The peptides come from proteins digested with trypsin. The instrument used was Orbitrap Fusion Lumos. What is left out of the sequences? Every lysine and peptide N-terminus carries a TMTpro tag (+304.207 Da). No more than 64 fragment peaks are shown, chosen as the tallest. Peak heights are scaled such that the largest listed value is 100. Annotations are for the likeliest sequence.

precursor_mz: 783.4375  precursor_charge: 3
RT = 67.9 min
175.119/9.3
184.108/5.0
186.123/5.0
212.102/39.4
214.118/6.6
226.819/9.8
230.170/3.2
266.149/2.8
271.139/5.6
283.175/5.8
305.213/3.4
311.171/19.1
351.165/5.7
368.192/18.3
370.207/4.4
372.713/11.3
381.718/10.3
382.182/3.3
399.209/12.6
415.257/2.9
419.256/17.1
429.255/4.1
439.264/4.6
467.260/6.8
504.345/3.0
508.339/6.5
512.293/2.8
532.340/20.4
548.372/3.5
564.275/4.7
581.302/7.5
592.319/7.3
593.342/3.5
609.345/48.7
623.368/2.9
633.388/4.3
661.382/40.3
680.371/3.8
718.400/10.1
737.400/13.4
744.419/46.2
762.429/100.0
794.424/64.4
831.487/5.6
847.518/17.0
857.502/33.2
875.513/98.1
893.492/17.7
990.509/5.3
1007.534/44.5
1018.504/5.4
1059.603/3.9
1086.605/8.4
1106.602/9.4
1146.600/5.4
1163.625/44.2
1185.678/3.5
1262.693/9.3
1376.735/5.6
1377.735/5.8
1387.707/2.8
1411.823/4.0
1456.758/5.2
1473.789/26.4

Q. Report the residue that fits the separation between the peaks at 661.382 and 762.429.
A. The residue matching the gap of 101.047 is threonine (T), residue mass 101.048.

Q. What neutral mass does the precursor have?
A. It is 2347.291 Da, since (m/z − 1.00728) × 3 gives that value.

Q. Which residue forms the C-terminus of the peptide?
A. R, that is, arginine.

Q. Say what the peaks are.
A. 175.119 y(1) +R, 399.209 y(3) +SH, 512.293 y(4) +I, 609.345 y(5) +P, 737.400 y(6) +Q, 794.424 y(7) +G, 893.492 y(8) +V, 1007.534 y(9) +N, 1106.602 y(10) +V, 1163.625 y(11) +G, 1262.693 y(12) +V, 1376.735 y(13) +N, 1473.789 y(14) +P, 419.256 b(1) +N, 532.340 b(2) +L, 661.382 b(3) +E, 762.429 b(4) +T, 875.513 b(5) +I, 1086.605 b(7) +PN, 1185.678 b(8) +V, 382.182 y(3)-17, 592.319 y(5)-17, 990.509 y(9)-17, 1146.600 y(11)-17, 1456.758 y(14)-17, 744.419 b(4)-18, 857.502 b(5)-18, 504.345 a(2), 633.388 a(3), 847.518 a(5), 184.108 PN-28 internal, 186.123 NV-28 internal, 212.102 PN internal, 214.118 NV internal, 271.139 NVG internal, 311.171 PNV internal, 368.192 PNVG internal, 370.207 NVGV internal, 467.260 PNVGV internal, 581.302 PNVGVN internal, 305.213 cleaved tag, 1377.735 y(13) M+1

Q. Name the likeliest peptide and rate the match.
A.
1) NLETIPNVGVNVGQPISHR (99%)